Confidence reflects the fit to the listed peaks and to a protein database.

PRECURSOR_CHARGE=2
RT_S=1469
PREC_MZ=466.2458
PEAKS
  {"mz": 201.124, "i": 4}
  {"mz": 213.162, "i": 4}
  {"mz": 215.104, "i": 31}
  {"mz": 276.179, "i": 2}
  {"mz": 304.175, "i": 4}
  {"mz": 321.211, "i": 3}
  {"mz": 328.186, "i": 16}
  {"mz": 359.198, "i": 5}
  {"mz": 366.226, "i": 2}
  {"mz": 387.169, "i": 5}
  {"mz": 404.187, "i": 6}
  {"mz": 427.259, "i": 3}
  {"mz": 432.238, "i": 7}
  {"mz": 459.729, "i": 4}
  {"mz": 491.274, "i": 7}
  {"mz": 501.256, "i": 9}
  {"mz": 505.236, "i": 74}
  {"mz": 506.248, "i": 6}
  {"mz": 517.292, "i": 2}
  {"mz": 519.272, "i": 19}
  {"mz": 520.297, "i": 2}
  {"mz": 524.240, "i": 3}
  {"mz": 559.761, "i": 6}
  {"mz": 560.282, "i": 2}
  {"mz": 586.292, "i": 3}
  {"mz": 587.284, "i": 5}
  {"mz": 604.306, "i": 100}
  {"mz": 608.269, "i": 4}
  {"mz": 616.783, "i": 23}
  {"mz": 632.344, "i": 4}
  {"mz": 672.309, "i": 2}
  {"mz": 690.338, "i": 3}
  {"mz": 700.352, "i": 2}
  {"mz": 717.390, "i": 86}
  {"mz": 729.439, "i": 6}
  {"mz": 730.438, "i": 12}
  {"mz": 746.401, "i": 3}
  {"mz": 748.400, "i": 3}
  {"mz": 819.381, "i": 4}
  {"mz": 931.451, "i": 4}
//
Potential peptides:
  DVIVTNDR, probability 99%
Mods: none; Formula: C38H66N12O15; Monoisotopic mass: 930.4771 Da; Error: -0.0 ppm; Bonds covered: 4 of 7; Precursor neutral mass: 930.477 Da
Assigned peaks: int(VT) = 201.124 | int(VI) = 213.162 | b2+ = 215.104 | b3+ = 328.186 | y6++ = 359.198 | y3-NH3+ = 387.169 | y3+ = 404.187 | b4+ = 427.259 | y4+ = 505.236 | y5-H2O+ = 586.292 | y5-NH3+ = 587.284 | y5+ = 604.306 | y6-NH3+ = 700.352 | y6+ = 717.390

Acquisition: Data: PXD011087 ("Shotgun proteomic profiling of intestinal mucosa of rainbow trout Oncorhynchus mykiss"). The biological material was derived from Oncorhynchus mykiss. Posterior intestinal mucosa scraped, pooled from 3 fish, lysed in urea/thiourea/CHAPS buffer, FASP digestion with trypsin/Lys-C, iRT peptides spiked; microflow C18 LC on TripleTOF 5600+, information-dependent acquisition (Top-40) for library, SWATH for quantification. The sample: material: posterior intestinal mucosa; treatment: Yersinia ruckeri biotype 2 (A7959-11) bath exposure; time: 3 days post exposure; extract: FASP tryptic digest. The protease used was trypsin. Acquisition was done on TripleTOF 5600.